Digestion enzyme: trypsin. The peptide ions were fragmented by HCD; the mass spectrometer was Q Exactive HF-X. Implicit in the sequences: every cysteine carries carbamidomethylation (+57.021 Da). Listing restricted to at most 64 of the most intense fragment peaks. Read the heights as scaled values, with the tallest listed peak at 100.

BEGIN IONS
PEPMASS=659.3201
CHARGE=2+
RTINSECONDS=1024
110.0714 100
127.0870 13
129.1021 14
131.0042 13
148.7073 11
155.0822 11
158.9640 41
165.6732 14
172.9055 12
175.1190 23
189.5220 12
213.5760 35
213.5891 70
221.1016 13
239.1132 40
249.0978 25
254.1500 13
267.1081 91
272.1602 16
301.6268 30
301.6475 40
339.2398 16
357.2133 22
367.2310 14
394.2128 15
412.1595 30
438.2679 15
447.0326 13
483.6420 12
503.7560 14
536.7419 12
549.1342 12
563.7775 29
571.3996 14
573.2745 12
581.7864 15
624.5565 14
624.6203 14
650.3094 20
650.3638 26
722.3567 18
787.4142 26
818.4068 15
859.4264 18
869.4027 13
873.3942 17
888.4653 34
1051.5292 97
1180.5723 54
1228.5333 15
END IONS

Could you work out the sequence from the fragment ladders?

Precursor neutral mass is 1316.626 Da (m/z 659.3201, charge state 2+).

y series, read from the C-terminus, starting from water plus a proton (19.018):
y1 175.1190: +156.1012 = R
y? 650.3638: +475.2448 = an open gap
y? 787.4142: +137.0504 = H
y? 888.4653: +101.0511 = T
y? 1051.5292: +163.0639 = Y
y? 1180.5723: +129.0431 = E
Intact peptide (MH+) less the final y ion: 137.06 = H

What the steps support is HEYTH{475.2448}R; they leave the rest open.

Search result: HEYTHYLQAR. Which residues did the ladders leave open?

YLQA accounts for the 475.2448 gap (calc. 475.243).
Total: 1316.626 Da calculated, 1316.626 Da from the precursor.

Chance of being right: 99%
Fragment assignments: {"110.0714": "imm(H)", "1051.5292": "y8", "267.1081": "b2", "1180.5723": "y9", "239.1132": "a2", "888.4653": "y7", "412.1595": "b3-H2O", "787.4142": "y6", "650.3638": "y5", "249.0978": "b2-H2O", "175.1190": "y1", "650.3094": "precursor-H2O++", "581.7864": "y9-H2O++", "394.2128": "y6++", "536.7419": "b8++"}